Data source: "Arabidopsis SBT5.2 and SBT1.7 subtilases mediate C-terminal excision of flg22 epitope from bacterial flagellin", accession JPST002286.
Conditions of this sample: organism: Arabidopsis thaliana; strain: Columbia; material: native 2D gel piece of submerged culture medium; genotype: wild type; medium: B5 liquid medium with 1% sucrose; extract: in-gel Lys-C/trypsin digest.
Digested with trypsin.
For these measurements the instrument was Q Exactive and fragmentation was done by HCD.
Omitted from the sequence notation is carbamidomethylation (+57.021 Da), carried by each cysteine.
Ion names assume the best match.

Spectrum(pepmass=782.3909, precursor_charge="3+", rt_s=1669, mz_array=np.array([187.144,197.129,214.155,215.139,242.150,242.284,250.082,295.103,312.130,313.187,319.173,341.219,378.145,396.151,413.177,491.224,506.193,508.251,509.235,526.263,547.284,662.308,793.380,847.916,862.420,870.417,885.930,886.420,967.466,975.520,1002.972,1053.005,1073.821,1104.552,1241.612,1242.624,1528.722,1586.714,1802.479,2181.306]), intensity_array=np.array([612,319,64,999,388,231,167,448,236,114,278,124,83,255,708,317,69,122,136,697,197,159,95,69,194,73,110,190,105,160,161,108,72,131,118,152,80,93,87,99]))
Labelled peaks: [(319.173, "y3"), (547.284, "y5"), (662.308, "y6"), (862.420, "y8"), (975.520, "y9"), (885.930, "y16^2"), (967.466, "y17^2"), (1002.972, "y18^2"), (242.150, "b3"), (341.219, "b4"), (1104.552, "b11"), (1241.612, "b12"), (214.155, "a3"), (1242.624, "b12 iso1")]
Match: AAVVAYWGGQTHEITVDLDSGR [high, 99%]
Modifications: none | Elemental formula: C103H157N29O34 | Bond coverage: 11 of 21 | Neutral mass: 2344.151 Da